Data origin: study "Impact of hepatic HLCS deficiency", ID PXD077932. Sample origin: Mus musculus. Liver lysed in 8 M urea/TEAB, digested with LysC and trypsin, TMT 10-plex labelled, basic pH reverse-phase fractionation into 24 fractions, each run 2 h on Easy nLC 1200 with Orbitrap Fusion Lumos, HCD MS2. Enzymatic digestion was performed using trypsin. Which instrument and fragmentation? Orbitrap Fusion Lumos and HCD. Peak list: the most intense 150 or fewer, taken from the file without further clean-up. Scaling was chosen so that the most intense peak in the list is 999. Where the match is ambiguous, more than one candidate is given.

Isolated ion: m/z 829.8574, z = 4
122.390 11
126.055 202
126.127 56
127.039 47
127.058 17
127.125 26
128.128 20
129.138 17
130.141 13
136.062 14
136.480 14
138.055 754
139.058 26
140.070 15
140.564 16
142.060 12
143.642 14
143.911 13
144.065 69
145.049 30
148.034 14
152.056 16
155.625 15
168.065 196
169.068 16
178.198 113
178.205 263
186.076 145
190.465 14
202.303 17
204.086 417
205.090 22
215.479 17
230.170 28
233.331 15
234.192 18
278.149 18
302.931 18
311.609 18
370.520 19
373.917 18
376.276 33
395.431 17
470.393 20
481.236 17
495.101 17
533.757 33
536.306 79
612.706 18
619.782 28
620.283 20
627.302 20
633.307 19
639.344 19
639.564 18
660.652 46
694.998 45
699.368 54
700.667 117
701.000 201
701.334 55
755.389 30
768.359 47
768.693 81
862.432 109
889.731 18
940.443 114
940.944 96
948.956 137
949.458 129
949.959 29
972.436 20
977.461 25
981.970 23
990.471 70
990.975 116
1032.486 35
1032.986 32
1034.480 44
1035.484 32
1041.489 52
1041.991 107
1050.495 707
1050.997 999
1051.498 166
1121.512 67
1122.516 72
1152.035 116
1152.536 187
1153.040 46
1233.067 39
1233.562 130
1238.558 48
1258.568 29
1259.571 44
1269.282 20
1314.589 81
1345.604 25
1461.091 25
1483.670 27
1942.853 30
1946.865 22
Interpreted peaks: 126.127 [reporter ion], 127.125 [reporter ion], 128.128 [reporter ion], 129.138 [reporter ion], 130.141 [reporter ion], 138.055 [ox HexNAc fragment], 139.058 [ox HexNAc fragment M+1], 144.065 [ox HexNAc fragment], 168.065 [ox HexNAc-2H2O], 169.068 [ox HexNAc-2H2O M+1], 186.076 [ox HexNAc-H2O], 204.086 [ox HexNAc], 205.090 [ox HexNAc M+1], 230.170 [whole tag], 376.276 [y1], 536.306 [y2], 639.344 [b4], 699.368 [y3], 700.667 [Y1^3], 701.000 [Y1^3 M+1], 701.334 [Y1^3 M+2], 768.359 [Y2^3], 768.693 [Y2^3 M+1], 862.432 [y4], 948.956 [Y0^2], 949.458 [Y0^2 M+1], 949.959 [Y0^2 M+2], 977.461 [y5], 1034.480 [y6], 1035.484 [y6 M+1], 1050.495 [Y1^2], 1050.997 [Y1^2 M+1], 1051.498 [Y1^2 M+2], 1121.512 [y7], 1122.516 [y7 M+1], 1152.035 [Y2^2], 1152.536 [Y2^2 M+1], 1153.040 [Y2^2 M+2], 1233.067 [Y3^2], 1258.568 [y8], 1259.571 [y8 M+1], 1345.604 [y9]
Best hit: [TMT6plex]-AN[Glycan:HexNAc3Hex5]HSHSGDYYC[Carbamidomethyl]K[TMT6plex] - 90%
Backbone bonds with an ion: 9 of 11